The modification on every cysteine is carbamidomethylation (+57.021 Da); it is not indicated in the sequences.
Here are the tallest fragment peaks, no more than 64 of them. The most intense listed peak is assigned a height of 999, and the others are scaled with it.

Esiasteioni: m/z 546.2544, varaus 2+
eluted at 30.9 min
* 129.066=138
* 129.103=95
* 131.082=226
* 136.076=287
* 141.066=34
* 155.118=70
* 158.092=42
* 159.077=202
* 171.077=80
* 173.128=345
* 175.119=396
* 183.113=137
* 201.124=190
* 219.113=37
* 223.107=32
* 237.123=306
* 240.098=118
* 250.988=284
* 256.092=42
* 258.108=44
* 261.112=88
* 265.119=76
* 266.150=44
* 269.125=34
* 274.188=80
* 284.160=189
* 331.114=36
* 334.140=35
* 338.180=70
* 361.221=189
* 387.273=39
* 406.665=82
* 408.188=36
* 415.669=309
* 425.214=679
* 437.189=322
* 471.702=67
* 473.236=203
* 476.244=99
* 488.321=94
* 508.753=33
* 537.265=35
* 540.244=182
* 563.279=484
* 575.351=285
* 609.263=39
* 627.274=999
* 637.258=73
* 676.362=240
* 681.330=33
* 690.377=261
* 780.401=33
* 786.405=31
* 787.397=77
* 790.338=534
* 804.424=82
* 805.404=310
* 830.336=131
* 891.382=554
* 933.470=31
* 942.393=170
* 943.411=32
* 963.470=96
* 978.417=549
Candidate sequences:
  ISTYSDSYR: confident
Modifications: none; Error: +1.0 ppm; Backbone bonds with an ion: 8 of 8; Organism: Homo sapiens; Observed mass: 1090.494 Da; Residues the ladder does not order: none
Marked peaks:
mz,ion
136.076,imm. Y
158.092,y1-NH3
173.128,a2
175.119,y1
183.113,b2-H2O
201.124,b2
237.123,int. TY-CO
265.119,int. TY
284.160,b3-H2O
338.180,y2
408.188,y3-NH3
425.214,y3
437.189,y7-H2O(2+)
540.244,y4
609.263,y5-H2O
627.274,y5
790.338,y6
891.382,y7
978.417,y8

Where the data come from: Derived from Homo sapiens. Peptide fragmentation: HCD.